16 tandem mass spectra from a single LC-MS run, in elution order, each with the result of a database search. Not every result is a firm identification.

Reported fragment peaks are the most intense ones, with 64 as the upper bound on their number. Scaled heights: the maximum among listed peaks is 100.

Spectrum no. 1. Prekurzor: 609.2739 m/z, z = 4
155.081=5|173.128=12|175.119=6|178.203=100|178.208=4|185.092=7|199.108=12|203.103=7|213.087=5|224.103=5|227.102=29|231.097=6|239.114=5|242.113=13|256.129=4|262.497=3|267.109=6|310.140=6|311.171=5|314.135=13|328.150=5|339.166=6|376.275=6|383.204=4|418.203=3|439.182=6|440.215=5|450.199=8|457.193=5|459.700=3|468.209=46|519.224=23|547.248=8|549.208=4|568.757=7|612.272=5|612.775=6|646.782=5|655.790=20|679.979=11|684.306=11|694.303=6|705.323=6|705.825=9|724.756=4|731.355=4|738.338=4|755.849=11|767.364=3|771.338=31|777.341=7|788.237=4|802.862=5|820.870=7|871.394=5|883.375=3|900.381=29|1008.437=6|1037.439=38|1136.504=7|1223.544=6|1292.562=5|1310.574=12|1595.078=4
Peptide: not identified

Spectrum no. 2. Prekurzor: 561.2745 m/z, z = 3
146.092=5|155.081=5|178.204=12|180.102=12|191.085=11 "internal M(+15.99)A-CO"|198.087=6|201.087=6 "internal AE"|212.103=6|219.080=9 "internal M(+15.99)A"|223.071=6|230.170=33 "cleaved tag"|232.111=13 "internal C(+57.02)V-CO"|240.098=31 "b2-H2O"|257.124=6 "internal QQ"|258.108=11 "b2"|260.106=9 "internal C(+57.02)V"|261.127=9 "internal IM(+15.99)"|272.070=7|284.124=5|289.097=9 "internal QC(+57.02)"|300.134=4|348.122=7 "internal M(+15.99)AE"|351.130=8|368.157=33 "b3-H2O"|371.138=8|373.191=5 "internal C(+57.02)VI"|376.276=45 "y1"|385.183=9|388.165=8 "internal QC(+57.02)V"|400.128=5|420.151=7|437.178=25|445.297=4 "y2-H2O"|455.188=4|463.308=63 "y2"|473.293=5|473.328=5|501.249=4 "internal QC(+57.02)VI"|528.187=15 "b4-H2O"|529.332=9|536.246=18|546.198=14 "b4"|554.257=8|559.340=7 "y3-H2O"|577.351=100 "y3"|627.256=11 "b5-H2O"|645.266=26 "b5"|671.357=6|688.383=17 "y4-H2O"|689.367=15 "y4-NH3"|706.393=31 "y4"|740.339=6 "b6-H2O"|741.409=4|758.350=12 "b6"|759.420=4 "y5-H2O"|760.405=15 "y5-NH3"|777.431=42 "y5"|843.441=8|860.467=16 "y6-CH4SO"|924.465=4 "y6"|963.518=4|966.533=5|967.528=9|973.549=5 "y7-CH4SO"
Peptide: EQQC(+57.02)VIM(+15.99)AENSK(+229.16)
Confidence: secure, 99%
Close rivals: none
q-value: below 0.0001

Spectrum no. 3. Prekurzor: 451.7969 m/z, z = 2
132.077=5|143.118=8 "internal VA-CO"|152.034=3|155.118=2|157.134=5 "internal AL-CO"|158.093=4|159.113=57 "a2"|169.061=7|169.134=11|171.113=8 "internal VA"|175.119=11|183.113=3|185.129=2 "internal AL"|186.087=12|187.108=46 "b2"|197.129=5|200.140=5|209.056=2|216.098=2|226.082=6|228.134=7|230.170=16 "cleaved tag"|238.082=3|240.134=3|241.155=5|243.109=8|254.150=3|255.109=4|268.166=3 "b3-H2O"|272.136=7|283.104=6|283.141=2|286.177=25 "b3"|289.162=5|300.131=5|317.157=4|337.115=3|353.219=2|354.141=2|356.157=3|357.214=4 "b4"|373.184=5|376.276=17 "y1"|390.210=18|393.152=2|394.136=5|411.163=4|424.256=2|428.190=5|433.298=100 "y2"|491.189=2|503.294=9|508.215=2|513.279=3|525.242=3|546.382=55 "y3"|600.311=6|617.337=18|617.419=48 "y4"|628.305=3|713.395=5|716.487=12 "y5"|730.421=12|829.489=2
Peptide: SVVALGK(+229.16)
Confidence: probable, 95%
Close rivals: none
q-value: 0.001

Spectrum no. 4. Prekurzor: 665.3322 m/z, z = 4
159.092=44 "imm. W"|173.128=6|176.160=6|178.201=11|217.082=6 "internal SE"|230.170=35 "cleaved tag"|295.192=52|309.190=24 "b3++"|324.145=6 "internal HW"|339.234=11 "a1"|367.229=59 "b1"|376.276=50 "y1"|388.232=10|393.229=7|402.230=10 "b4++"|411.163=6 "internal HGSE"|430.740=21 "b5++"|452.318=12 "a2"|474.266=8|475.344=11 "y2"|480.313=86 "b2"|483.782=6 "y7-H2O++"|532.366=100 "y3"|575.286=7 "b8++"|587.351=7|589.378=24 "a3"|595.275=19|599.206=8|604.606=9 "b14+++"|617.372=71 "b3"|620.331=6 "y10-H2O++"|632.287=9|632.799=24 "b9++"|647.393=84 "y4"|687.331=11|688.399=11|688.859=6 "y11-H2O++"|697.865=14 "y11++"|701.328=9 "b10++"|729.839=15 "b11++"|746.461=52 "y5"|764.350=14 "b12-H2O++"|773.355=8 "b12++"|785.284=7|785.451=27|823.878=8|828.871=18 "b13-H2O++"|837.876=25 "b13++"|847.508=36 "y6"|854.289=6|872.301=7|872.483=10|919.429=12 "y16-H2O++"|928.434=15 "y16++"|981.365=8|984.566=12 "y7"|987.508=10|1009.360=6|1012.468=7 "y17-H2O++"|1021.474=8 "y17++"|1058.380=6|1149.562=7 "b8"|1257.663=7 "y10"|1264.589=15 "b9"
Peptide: (+229.16)-HLHWGSSDDHGSEHTVDGVK(+229.16)
Confidence: secure, 99%
Close rivals: none
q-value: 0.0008; Termini: one end was not made by the enzyme

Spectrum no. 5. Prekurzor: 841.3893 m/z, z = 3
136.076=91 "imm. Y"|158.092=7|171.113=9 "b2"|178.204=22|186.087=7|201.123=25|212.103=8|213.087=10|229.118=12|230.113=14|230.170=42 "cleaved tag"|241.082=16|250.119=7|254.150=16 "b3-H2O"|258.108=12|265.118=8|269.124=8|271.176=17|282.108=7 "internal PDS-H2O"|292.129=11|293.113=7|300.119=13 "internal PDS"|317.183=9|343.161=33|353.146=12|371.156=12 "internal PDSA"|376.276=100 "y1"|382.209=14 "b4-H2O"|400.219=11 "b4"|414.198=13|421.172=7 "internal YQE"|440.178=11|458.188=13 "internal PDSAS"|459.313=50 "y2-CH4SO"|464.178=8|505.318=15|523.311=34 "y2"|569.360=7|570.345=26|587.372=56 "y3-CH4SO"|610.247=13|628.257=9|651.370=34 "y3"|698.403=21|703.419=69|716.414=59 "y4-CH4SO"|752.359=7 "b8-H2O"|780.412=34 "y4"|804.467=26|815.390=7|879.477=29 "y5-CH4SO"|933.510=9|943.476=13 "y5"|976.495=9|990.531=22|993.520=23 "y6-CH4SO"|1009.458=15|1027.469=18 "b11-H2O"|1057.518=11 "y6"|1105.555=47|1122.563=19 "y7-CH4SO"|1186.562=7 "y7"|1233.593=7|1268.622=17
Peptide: LGTQPDSASSTYQENYEQM(+15.99)K(+229.16)
Confidence: probable, 90%
Close rivals: none
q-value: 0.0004

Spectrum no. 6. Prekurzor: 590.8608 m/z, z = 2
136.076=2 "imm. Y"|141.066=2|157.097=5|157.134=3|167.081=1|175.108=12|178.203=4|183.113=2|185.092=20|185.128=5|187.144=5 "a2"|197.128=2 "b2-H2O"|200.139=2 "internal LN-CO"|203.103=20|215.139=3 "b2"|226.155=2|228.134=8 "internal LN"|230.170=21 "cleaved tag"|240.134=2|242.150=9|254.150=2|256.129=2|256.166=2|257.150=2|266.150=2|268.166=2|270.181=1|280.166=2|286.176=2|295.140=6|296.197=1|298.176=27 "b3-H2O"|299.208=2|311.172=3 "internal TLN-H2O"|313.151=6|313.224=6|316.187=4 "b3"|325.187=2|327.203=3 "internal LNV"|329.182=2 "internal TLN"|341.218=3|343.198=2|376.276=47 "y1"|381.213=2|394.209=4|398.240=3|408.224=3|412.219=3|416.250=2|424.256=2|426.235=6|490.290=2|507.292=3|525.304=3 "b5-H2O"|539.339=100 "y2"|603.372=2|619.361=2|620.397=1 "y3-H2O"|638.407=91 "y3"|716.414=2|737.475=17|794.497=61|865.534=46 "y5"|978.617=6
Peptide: TITLNVYK(+229.16)
Confidence: probable, 95%
Close rivals: none
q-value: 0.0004

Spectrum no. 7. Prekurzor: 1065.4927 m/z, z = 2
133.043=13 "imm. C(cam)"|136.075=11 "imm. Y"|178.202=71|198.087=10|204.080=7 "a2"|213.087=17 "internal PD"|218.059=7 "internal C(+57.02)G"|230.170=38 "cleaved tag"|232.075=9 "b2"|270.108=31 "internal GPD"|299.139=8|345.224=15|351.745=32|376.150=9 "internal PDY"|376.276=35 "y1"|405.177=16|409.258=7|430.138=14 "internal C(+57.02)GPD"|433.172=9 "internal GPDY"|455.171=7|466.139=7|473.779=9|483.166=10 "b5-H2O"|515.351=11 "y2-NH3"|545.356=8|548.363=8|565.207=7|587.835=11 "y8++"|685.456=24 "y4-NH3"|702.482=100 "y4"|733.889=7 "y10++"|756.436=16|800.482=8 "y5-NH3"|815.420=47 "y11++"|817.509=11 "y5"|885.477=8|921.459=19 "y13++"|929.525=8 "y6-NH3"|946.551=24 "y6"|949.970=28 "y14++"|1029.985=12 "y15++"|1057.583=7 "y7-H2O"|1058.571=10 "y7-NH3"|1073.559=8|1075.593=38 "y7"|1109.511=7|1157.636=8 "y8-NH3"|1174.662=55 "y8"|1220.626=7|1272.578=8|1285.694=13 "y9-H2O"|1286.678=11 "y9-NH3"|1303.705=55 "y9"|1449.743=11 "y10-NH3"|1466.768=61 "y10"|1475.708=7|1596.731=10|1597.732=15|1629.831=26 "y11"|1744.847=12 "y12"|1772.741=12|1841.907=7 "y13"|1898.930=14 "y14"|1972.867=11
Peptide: AC(+57.02)GPDYYEVEEDGIRK(+229.16)
Confidence: probable, 90%
Close rivals: none
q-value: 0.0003

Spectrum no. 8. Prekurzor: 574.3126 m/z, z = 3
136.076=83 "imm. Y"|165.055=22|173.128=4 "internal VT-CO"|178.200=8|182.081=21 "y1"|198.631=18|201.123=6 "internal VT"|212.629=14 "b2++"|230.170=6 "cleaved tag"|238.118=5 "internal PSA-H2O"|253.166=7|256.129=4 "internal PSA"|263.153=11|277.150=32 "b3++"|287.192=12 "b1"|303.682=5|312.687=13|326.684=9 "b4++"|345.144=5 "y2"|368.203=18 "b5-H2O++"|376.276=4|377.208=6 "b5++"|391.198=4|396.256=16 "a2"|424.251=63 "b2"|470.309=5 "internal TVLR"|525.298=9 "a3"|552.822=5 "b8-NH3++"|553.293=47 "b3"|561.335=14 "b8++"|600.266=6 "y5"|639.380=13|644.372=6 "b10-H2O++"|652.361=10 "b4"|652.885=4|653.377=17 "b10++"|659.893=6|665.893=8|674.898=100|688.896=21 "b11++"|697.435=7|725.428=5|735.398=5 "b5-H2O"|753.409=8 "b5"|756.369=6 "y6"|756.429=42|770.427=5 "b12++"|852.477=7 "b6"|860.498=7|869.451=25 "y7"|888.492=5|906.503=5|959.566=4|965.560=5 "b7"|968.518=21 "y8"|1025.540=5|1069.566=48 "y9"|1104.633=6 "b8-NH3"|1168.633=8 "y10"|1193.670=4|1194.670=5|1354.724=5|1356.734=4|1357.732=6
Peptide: (+229.16)-GHEVTVLRPSAYY
Confidence: secure, 99%
Close rivals: none
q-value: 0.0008; Termini: one end was not made by the enzyme

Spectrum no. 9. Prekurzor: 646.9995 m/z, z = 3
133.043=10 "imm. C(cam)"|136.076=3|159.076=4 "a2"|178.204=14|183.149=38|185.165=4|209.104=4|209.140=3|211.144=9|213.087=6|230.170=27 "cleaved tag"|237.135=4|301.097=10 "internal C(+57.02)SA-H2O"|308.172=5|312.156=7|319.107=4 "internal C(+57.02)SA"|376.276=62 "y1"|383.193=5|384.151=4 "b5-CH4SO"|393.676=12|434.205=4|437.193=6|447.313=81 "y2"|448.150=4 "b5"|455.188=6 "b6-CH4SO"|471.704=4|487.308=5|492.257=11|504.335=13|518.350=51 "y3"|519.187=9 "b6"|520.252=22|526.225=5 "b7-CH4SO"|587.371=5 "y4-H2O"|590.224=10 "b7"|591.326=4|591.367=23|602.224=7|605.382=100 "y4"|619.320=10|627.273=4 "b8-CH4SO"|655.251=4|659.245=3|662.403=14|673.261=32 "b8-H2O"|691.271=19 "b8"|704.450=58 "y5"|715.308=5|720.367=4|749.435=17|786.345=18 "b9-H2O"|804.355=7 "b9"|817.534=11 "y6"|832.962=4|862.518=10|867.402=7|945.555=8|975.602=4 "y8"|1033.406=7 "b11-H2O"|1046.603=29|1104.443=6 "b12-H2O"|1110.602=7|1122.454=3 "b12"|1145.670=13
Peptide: ADM(+15.99)GGAATIC(+57.02)SAIVSAAK(+229.16)
Confidence: secure, 99%
Close rivals: none
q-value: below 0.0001

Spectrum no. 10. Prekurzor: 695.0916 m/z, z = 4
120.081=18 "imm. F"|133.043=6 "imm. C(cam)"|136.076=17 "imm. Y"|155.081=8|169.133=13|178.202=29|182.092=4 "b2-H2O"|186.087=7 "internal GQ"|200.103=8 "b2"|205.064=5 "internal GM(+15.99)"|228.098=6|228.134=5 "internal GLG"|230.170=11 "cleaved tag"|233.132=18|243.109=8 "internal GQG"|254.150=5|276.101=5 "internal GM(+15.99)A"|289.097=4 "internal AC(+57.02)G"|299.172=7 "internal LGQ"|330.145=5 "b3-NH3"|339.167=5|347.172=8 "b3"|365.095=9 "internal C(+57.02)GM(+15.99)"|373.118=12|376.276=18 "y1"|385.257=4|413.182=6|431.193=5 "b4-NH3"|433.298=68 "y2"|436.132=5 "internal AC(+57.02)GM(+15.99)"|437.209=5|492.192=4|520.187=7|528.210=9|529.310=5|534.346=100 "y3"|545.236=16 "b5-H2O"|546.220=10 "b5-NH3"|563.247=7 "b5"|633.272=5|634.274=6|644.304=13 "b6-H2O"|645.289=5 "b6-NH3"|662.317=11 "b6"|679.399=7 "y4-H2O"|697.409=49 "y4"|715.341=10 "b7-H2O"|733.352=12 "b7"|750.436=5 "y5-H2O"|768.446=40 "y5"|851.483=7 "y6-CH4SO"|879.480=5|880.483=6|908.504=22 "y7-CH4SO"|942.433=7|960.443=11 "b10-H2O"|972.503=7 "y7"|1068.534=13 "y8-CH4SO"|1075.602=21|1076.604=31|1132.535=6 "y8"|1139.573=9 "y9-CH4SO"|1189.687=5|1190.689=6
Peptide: QAFTDVATGSLGQGLGAAC(+57.02)GM(+15.99)AYTGK(+229.16)
Confidence: probable, 90%
Close rivals: none
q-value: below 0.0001

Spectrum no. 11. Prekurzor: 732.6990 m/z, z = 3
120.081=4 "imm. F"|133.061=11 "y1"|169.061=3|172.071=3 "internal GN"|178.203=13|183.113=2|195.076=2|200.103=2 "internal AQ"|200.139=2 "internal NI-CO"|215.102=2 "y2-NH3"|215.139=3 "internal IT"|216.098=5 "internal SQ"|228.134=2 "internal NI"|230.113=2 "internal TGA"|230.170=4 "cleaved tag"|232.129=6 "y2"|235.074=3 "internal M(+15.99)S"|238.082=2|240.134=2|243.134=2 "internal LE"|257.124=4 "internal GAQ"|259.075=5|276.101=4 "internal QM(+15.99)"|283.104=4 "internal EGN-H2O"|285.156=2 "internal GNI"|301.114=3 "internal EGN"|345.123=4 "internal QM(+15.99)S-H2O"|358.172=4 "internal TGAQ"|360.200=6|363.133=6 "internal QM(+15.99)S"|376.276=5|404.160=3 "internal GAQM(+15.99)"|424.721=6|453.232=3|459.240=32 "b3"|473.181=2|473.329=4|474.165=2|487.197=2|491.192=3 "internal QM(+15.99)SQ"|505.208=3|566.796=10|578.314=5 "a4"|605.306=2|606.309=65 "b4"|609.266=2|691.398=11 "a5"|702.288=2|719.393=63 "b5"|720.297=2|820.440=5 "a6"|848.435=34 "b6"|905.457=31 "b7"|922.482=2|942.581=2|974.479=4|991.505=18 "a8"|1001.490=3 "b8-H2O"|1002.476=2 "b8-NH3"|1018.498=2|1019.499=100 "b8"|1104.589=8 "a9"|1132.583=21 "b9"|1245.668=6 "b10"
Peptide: (+229.16)-GGDFLEGNIITGAQM(+15.99)SQVN
Confidence: secure, 99%
Close rivals: none
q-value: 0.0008; Termini: one end was not made by the enzyme

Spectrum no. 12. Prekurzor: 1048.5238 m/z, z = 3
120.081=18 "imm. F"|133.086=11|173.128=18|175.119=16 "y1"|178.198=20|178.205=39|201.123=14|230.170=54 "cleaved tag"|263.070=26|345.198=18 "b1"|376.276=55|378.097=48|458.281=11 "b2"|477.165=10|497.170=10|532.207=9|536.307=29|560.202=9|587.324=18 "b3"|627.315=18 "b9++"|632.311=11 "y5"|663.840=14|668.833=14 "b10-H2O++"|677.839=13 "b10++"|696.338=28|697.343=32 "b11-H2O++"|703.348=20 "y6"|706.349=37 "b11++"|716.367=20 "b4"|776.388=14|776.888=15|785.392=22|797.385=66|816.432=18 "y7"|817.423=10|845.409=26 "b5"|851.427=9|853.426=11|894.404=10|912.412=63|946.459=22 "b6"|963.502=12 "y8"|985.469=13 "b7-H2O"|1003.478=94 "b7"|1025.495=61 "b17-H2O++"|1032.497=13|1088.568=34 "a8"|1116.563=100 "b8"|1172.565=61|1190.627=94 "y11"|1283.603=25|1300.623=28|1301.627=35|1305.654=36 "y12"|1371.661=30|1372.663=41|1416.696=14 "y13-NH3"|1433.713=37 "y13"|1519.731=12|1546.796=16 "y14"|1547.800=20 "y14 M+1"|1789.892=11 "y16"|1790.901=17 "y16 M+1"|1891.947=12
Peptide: (+229.16)-DLEEETGLHTGWIQN(+0.98)GGLFIASNQQR
Confidence: secure, 99%
Close rivals: none
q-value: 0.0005

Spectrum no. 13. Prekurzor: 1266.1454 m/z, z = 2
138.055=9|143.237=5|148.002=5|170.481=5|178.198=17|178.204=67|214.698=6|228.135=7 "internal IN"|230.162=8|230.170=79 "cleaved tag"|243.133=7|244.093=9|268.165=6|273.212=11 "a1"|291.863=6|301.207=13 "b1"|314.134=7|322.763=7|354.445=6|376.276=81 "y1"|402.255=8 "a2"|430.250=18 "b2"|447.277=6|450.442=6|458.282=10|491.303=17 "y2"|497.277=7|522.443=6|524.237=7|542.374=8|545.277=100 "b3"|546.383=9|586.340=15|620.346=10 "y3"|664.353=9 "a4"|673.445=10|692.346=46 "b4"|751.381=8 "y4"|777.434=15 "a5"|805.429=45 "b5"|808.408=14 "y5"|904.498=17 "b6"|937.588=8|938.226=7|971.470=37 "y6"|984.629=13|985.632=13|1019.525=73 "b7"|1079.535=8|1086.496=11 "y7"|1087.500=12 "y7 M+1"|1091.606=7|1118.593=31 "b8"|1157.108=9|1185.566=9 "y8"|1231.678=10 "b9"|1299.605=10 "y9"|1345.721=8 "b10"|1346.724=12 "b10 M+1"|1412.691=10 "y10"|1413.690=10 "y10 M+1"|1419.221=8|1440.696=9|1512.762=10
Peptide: (+229.16)-AEDFIVDVINVDYGMEDK(+229.16) isolated at M+1
Confidence: secure, 99%
Close rivals: none
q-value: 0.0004

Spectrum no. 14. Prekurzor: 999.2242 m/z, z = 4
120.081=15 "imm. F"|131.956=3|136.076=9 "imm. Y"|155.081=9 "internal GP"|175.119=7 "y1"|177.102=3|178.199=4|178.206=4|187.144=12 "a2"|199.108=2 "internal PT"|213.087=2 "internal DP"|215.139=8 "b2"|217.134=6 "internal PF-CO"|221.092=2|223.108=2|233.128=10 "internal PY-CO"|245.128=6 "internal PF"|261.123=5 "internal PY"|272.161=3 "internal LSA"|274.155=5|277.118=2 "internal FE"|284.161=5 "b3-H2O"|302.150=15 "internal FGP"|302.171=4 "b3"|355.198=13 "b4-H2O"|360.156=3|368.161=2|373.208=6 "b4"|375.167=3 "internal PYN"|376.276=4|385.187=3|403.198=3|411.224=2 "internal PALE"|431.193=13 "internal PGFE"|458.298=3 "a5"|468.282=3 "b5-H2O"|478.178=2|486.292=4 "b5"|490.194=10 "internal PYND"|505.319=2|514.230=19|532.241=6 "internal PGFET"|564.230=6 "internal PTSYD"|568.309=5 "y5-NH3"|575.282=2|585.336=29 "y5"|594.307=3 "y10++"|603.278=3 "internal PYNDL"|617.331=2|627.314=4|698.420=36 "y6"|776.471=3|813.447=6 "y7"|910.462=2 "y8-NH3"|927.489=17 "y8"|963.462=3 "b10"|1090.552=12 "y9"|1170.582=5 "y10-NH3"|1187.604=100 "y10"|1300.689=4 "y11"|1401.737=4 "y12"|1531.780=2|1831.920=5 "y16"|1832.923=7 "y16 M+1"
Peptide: TLSAISSSTDPTSYDGFGPFMPGFETIPYNDLPALER
Confidence: probable, 90%
Close rivals: none
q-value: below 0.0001

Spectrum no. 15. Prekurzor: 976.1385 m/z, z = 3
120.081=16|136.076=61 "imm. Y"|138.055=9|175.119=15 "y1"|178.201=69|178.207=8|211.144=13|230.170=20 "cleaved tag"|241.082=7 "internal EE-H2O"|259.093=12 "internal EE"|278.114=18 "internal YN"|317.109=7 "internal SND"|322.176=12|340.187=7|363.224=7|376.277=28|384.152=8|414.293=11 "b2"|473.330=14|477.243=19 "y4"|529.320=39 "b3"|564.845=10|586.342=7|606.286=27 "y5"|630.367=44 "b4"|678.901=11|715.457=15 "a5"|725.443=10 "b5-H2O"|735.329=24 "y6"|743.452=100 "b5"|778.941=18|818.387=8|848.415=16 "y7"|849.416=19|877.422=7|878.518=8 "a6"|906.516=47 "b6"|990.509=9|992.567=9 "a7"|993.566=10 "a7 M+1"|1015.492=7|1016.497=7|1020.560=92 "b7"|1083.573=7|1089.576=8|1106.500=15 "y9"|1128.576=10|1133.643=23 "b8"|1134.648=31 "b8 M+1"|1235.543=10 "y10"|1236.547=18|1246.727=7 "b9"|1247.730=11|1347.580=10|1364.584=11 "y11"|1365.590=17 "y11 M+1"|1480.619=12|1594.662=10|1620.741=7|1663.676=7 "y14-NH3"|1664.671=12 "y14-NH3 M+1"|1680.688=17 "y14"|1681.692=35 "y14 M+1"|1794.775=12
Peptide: (+229.16)-ALDTLYNIISNDEEEELEENSTR
Confidence: secure, 99%
Close rivals: none
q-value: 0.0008; Termini: one end was not made by the enzyme

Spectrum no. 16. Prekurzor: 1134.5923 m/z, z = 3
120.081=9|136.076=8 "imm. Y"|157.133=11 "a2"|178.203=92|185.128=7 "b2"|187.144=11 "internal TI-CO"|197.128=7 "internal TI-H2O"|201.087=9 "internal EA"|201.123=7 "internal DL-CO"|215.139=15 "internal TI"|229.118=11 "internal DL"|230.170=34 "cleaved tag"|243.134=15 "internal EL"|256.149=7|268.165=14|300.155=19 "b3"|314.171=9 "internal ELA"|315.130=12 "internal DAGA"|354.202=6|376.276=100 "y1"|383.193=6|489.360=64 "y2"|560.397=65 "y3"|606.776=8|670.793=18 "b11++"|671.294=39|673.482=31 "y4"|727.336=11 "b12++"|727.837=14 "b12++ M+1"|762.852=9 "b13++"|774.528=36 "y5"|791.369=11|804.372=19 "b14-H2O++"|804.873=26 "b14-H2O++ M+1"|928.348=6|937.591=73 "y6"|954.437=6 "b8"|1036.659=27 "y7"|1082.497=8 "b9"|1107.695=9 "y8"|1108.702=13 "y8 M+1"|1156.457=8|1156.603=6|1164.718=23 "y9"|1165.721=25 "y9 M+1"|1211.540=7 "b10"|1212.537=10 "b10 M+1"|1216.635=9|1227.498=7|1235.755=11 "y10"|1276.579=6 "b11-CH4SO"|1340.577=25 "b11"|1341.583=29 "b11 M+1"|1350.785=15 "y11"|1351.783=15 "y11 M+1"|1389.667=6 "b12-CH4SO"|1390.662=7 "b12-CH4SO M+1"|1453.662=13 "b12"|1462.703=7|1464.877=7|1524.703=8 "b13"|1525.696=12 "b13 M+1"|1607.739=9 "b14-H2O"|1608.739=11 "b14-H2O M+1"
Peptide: LADLM(+15.99)EQHQEELATIEALDAGAVYTLALK(+229.16)
Confidence: secure, 98%
Close rivals: none
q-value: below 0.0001

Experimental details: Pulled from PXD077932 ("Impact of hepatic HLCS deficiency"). The sample comes from Mus musculus. For digestion, trypsin was used. Instrument: Orbitrap Fusion Lumos (fragmentation by HCD).